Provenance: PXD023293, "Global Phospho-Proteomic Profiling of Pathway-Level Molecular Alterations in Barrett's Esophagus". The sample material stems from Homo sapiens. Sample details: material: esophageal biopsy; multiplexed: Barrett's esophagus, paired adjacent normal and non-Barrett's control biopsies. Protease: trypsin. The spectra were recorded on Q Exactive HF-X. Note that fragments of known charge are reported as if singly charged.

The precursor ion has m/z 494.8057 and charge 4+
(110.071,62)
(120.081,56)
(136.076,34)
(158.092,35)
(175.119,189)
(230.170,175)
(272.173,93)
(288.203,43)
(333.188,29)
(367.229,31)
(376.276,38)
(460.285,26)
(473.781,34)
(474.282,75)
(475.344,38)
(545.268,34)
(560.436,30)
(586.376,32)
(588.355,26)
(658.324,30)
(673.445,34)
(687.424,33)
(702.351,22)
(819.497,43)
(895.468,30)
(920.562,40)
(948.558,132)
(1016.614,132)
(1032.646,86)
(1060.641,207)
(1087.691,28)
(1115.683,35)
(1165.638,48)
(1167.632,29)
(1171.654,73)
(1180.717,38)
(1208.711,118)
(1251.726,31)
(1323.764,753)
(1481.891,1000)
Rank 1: [TMT6plex]-QSVDK[TMT6plex]VTSPTK[TMT6plex]V, very likely
Modifications: a TMT 6/10/11-plex tag on the N-terminus, a TMT 6/10/11-plex tag on K5 and a TMT 6/10/11-plex tag on K11
Explained intensity: 11%
Bonds covered: 4 of 11
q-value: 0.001
Protein match: Caldesmon (CALD1, Q05682)
Residues: 782-793
Organism: Homo sapiens
Neutral mass: 1975.194 Da
Order not shown by the fragments: Q1-K5, T7-S8, P9-T10, K11-V12
Annotation:
- cleaved tag, 230.170
- y2, 475.344
- y4, 673.445
- b5, 1016.614
- a6, 1087.691
- b6, 1115.683